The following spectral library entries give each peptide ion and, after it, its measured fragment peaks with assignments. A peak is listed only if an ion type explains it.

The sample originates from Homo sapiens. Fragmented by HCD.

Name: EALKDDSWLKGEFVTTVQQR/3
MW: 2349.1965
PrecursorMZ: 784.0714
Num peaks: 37
173.092 13 a2
175.119 16 y1
183.076 7 b2-H2O
201.087 25 b2
201.123 12 VT internal
242.186 15 LK internal
303.176 6 y2
314.171 11 b3
334.139 6 GEF internal
430.230 30 TTVQ internal
462.233 6 KGEF internal
539.285 7 b5-H2O
613.314 9 b11-H2O(2+)
622.321 8 b11(2+)
631.351 33 y5
646.851 31 y11(2+)
654.308 7 b6-H2O
672.323 6 b6
677.833 8 b12-H2O(2+)
686.842 8 b12(2+)
703.394 6 y12(2+)
732.398 97 y6
760.375 7 b13(2+)
778.067 33 parent-H2O(3+)
831.467 53 y7
839.945 10 y14(2+)
897.471 6 y15(2+)
927.420 9 b8-H2O
954.975 26 y16(2+)
978.536 52 y8
1019.024 24 y17(2+)
1040.506 16 b9-H2O
1058.515 23 b9
1075.557 16 y18(2+)
1107.580 22 y9
1164.600 100 y10
1292.703 25 y11
Certainty: 99%